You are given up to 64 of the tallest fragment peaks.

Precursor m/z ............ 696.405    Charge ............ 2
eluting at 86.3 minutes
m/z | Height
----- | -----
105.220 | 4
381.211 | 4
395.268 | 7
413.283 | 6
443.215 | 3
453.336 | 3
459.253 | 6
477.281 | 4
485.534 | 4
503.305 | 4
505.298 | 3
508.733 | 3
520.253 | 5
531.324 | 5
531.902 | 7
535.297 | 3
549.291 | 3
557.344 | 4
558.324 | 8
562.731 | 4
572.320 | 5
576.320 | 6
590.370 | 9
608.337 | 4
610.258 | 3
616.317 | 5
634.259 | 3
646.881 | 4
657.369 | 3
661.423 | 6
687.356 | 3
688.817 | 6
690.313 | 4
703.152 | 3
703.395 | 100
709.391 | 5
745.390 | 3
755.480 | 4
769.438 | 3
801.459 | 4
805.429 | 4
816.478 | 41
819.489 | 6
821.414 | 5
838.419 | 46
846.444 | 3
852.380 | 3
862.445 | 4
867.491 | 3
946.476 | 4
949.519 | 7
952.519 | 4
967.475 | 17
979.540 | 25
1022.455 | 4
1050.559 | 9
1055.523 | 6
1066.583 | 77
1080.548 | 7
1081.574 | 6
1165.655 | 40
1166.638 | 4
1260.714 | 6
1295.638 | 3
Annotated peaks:
505.30 y5
703.40 y7 +PT
816.48 y8 +L
979.54 y9 +Y
1066.58 y10 +S
1165.66 y11 +V
413.28 b4
1260.71 y12-H2O
395.27 b4-H2O
558.32 b5-H2O
First choice: LLVSYLPTTVSAK
How sure: 99%
Chemical formula: C65H110N14O19
Matched intensity: 52%
Bond coverage: 6 of 12
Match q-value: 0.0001
Protein match: Calcium-activated chloride channel regulator 2 (CLCA2, Q9UQC9)
Precursor neutral mass: 1390.795 Da

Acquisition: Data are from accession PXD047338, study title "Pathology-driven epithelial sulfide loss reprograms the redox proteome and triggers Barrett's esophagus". The sample derives from Homo sapiens. Experimental condition: material: esophageal biopsy. Digestion of the proteins employed trypsin. Source instrument: timsTOF Pro 2.